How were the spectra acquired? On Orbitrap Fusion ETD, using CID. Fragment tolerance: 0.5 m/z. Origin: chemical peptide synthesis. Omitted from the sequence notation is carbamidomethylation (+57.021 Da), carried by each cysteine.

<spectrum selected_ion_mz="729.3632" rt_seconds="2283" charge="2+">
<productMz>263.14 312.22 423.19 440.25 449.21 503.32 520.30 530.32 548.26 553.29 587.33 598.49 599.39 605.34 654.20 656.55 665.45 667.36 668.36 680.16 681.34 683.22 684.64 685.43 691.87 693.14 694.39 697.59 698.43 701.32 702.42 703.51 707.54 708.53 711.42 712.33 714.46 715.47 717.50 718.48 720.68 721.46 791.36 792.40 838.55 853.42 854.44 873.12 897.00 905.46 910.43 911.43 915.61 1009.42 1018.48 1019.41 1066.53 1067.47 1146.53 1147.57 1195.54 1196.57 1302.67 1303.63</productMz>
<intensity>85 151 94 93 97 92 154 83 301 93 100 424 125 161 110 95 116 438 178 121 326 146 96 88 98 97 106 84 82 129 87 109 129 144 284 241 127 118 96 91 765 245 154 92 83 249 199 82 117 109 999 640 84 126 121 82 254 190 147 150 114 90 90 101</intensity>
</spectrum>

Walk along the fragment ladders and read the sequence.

The precursor ion at m/z 729.3632 carries charge 2+, so its neutral mass is 1456.712 Da.

y ladder (C-terminus first), start = water + proton (19.018):
y? 312.22: +293.20 = a gap that fits H + R (order open)
y? 440.25: +128.03 = K/Q
y? 553.29: +113.04 = L/I
y? 667.36: +114.07 = N
y? 853.42: +186.06 = W
y? 910.43: +57.01 = G
y? 1009.42: +98.99 = V
y? 1066.53: +57.11 = G
y? 1195.54: +129.01 = E
From: last y ion; to: whole peptide (MH+); difference: 262.18 = a gap that fits D + F, or D + M(+15.99), or M + M, or V + Y (order open)

Start at 1.007 (a proton) and follow the b series from the N-terminus:
b2 263.14: +262.13 = a gap that fits D + F, or D + M(+15.99), or M + M, or V + Y (order open)
b? 449.21: +186.07 = a gap that fits W, or A + D, or E + G, or S + V (order open)
b? 548.26: +99.05 = V
b? 605.34: +57.08 = G
b? 791.36: +186.02 = W
b? 905.46: +114.10 = N
b? 1018.48: +113.02 = L/I
b? 1146.53: +128.05 = K/Q
b? 1302.67: +156.14 = a gap that fits R, or G + V (order open)
Beyond the last b ion, up to the whole peptide (MH+, less water): 137.04 = H

That gives [gap 262.13]EGVGWNL(K/Q)[gap 156.14]H; these steps do not settle the rest. Read L as L or I.

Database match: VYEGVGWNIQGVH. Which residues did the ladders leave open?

262.13: VY, 262.132 by calculation
156.14: GV, 156.090 by calculation
The whole peptide comes to 1456.710 Da, against 1456.712 measured.

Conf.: 0.99
Ion assignments: 263.14 -> b2+ | 312.22 -> y3+ | 423.19 -> y4-NH3+ | 440.25 -> y4+ | 449.21 -> b4+ | 520.30 -> a5+ | 530.32 -> b5-H2O+ | 548.26 -> b5+ | 553.29 -> y5+ | 587.33 -> b6-H2O+ | 598.49 -> y11++ | 605.34 -> b6+ | 667.36 -> y6+ | 668.36 -> y6+ isotope | 720.68 -> p-H2O++ | 791.36 -> b7+ | 792.40 -> b7+ isotope | 853.42 -> y7+ | 905.46 -> b8+ | 910.43 -> y8+ | 911.43 -> y8+ isotope | 1009.42 -> y9+ | 1018.48 -> b9+ | 1019.41 -> b9+ isotope | 1066.53 -> y10+ | 1067.47 -> y10+ isotope | 1146.53 -> b10+ | 1195.54 -> y11+ | 1196.57 -> y11+ isotope | 1302.67 -> b12+